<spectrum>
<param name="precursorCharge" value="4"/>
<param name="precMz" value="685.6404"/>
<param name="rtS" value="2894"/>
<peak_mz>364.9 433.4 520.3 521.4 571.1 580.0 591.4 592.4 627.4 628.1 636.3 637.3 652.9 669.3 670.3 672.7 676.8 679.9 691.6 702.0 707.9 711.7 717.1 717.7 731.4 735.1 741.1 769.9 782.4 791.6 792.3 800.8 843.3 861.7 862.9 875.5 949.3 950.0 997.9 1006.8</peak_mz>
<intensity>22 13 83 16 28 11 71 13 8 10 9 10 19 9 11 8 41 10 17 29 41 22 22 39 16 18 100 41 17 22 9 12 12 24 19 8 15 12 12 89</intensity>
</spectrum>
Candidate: [+229.1629]-K[+229.1629]LPTNQLQVTWEDHASGK[+229.1629]
Match probability: 0.99
Modifications: a TMT 6/10/11-plex tag on the N-terminus, a TMT 6/10/11-plex tag on K1 and a TMT 6/10/11-plex tag on K18; Formula: C114[13C]12H202N29[15N]3O35; Share of listed intensity explained: 56%; Cleavages seen: 10 of 17; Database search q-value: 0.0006; Species: Mus musculus; Residues the ladder does not order: K1-Q6, W11-E12, G17-K18
Annotated peaks: 364.9 = y5^2; 433.4 = y2; 520.3 = y3; 521.4 = y3 iso1; 580.0 = y8^2; 591.4 = y4; 592.4 = y4 iso1; 627.4 = b7^2; 679.9 = y10^2; 691.6 = b8^2; 741.1 = b9^2; 769.9 = b16^3; 791.6 = b10^2 or y12-18^2; 800.8 = y12^2; 843.3 = y6; 949.3 = b12^2; 1006.8 = b13^2

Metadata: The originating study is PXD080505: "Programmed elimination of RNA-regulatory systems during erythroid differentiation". Species in the dataset: Homo sapiens and Mus musculus. Enzyme: trypsin. MS2 fragmentation method: CID. Low-resolution MS/MS; allow 0.5 m/z on fragment masses.